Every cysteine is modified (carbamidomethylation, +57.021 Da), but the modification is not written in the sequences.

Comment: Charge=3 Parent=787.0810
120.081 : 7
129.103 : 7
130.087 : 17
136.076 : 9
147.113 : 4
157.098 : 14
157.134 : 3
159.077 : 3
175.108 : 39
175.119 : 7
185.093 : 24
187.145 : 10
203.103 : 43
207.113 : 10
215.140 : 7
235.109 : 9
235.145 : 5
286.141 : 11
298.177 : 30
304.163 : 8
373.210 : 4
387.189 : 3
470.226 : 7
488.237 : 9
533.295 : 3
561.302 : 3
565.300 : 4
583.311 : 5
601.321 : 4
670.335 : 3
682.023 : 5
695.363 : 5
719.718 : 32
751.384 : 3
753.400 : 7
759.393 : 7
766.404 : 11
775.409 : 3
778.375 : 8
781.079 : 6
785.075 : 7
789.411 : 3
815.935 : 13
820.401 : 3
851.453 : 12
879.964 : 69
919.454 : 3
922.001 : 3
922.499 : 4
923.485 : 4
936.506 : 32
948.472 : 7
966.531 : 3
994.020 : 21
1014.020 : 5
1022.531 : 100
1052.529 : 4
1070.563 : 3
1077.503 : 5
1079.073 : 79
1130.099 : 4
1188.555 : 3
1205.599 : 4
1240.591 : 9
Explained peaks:
  175.119 y1 +R
  304.163 y2 +E
  561.302 y4 +KE
  820.401 y6 +MQ
  1077.503 y8 +EQ
  1205.599 y9 +K
  695.363 y11 2+ +AL
  759.393 y12 2+ +Q
  815.935 y13 2+ +L
  851.453 y14 2+ +A
  879.964 y15 2+ +G
  936.506 y16 2+ +L
  994.020 y17 2+ +D
  1022.531 y18 2+ +G
  682.023 y18 3+
  1079.073 y19 2+ +L
  719.718 y19 3+
  753.400 y20 3+ +T
  203.103 b2 +TT
  373.210 b4 +LG
  488.237 b5 +D
  601.321 b6 +L
  1014.020 y18-NH3 2+
  1070.563 y19-NH3 2+
  185.093 b2-H2O
  298.177 b3-H2O
  470.226 b5-H2O
  583.311 b6-H2O
  175.108 a2
  781.079 precursor-H2O 3+
  187.145 int. TL-CO
  215.140 int. TL
  286.141 int. LGD
  387.189 int. KEE
Top candidate: TTLGDLGALQALKEQMQKEER (prob. 99%)
Modifications: none; Chemical formula: C99H171N29O35S; Calculated monoisotopic mass: 2358.2213 Da; Intensity explained: 78%; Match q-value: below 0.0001; Precursor neutral mass: 2358.221 Da

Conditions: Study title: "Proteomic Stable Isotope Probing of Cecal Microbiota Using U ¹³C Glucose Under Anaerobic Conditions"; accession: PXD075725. Proteins extracted from anaerobic cultures, FASP trypsin digestion (30 kDa filters), desalted; 1 µg peptides on XSelect CSH C18 nanoLC, 90 min gradient, Orbitrap Fusion DDA, HCD MS2 at 30,000 resolution, 5 m/z isolation window. Sample details: organism: mouse cecal microbiota; treatment: 100% U-13C glucose labelling; medium: deoxygenated M9 medium with 0.3 g/L sodium thioglycolate; setting: anaerobic incubation. The digesting enzyme was trypsin. Instrument: Orbitrap Fusion Lumos; fragmentation: HCD.